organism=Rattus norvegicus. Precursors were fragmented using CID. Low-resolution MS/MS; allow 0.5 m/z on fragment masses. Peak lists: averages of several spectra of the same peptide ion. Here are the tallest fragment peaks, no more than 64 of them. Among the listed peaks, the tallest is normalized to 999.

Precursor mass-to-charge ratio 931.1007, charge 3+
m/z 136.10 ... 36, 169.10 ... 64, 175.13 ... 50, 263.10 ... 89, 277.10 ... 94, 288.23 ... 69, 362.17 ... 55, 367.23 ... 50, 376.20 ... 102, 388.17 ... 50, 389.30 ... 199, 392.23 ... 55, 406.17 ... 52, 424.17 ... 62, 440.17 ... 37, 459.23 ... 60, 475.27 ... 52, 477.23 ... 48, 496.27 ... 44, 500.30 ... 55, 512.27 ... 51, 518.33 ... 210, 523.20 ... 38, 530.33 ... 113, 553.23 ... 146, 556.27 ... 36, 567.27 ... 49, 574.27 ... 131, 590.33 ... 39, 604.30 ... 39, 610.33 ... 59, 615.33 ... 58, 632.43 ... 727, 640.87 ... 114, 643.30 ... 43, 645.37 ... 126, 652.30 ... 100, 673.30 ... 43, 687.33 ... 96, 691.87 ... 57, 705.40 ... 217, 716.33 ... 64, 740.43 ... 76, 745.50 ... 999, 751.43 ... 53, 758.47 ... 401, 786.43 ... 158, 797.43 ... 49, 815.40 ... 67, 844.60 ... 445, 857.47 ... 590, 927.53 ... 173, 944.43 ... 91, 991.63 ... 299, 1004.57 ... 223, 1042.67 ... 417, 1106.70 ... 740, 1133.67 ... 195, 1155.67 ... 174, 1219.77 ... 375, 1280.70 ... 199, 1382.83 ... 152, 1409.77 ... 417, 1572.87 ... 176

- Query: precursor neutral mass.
  From (m/z − 1.00728) × 3 we get 2790.280 Da.

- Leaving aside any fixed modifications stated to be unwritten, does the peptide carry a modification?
  The answer is yes: oxidation on M9, oxidation on M11 and oxidation on M16.

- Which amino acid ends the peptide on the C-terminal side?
  R (arginine).

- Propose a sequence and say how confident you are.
  1. APPTYDIVM[Oxidation]EM[Oxidation]EYLDM[Oxidation]VLNETLR [99%]

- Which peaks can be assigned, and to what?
  175.13 -> y1; 288.23 -> y2; 389.30 -> y3; 518.33 -> y4; 632.43 -> y5; 745.50 -> y6; 844.60 -> y7; 991.63 -> y8; 1106.70 -> y9; 1219.77 -> y10; 610.33 -> y10^2; 1382.83 -> y11; 691.87 -> y11^2; 169.10 -> b2; 367.23 -> b4; 530.33 -> b5; 645.37 -> b6; 758.47 -> b7; 857.47 -> b8; 1004.57 -> b9; 1133.67 -> b10; 1280.70 -> b11; 640.87 -> b11^2; 1409.77 -> b12; 705.40 -> b12^2; 1572.87 -> b13; 500.30 -> y4-H2O; 615.33 -> y5-NH3; 512.27 -> b5-H2O; 740.43 -> b7-H2O; 136.10 -> imm(Y)

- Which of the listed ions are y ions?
  y1, y2, y3, y4, y5, y6, y7, y8, y9, y10 and y11.

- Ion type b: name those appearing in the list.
  b2, b4, b5, b6, b7, b8, b9, b10, b11, b12 and b13.

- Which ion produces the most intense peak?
  Peak at m/z 745.50, assigned y6: the last 6 residues (LNETLR), charge 1+.